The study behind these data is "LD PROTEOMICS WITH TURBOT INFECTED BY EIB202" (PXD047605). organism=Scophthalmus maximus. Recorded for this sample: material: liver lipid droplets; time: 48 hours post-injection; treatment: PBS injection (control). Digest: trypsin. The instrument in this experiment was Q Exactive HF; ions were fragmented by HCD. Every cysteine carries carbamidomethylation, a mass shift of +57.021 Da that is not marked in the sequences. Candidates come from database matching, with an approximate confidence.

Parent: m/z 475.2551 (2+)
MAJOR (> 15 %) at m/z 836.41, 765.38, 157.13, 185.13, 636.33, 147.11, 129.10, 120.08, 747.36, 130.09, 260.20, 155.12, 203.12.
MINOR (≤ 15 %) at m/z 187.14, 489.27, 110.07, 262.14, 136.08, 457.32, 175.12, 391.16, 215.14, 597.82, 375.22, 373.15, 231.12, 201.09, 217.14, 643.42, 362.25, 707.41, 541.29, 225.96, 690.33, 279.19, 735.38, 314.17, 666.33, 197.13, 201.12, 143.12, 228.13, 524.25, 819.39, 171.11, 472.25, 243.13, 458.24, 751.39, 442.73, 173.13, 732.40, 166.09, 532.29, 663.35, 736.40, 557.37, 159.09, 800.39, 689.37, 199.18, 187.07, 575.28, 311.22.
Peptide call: LAEFNLDK
ID confidence: 0.99
Mods: none; Formula: C43H68N10O14; Monoisotopic mass: 948.4916 Da; Precursor error: +4.2 ppm; Matched intensity: 66%; Observed mass: 948.496 Da; Residues whose order the peaks leave open: none
Peak annotations: 147.11 -> y1, 262.14 -> y2, 375.22 -> y3, 489.27 -> y4, 636.33 -> y5, 765.38 -> y6, 836.41 -> y7, 185.13 -> b2, 314.17 -> b3, 575.28 -> b5, 129.10 -> y1-H2O, 130.09 -> y1-NH3, 472.25 -> y4-NH3, 747.36 -> y6-H2O, 819.39 -> y7-NH3, 157.13 -> a2, 201.09 -> int. AE, 228.13 -> int. NL, 373.15 -> int. EFN-H2O, 391.16 -> int. EFN, 120.08 -> Imm-F